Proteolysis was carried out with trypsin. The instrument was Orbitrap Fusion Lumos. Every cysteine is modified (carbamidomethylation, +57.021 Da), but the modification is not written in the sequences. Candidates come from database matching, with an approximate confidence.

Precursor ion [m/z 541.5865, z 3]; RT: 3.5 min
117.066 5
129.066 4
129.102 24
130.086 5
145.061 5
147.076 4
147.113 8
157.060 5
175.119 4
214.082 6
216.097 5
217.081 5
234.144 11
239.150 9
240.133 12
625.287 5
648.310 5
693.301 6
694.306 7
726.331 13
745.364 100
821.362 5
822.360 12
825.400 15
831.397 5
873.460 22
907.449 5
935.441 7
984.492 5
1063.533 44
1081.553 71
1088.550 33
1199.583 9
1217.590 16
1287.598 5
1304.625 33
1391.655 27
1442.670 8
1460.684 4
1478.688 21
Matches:
1. GSSSSESQKPCEALR (99%)
PTMs: only the fixed ones; Chemical formula: C63H107N21O27S; Monoisotopic mass: 1621.7366 Da; Mass error: +0.7 ppm; Intensity explained: 52%; Bonds covered: 9 of 14; Residues the ladder does not order: G1-S2, S7-Q8, C11-L14
Assignments:
m/z 117.066: a2
m/z 145.061: b2
m/z 175.119: y1
m/z 214.082: b3-H2O
m/z 216.097: int. SQ
m/z 217.081: int. SE
m/z 648.310: y5
m/z 745.364: y6
m/z 873.460: y7
m/z 984.492: y8-NH3
m/z 1088.550: y9
m/z 1199.583: y10-H2O
m/z 1217.590: y10
m/z 1287.598: y11-NH3
m/z 1304.625: y11
m/z 1391.655: y12
m/z 1460.684: y13-H2O
m/z 1478.688: y13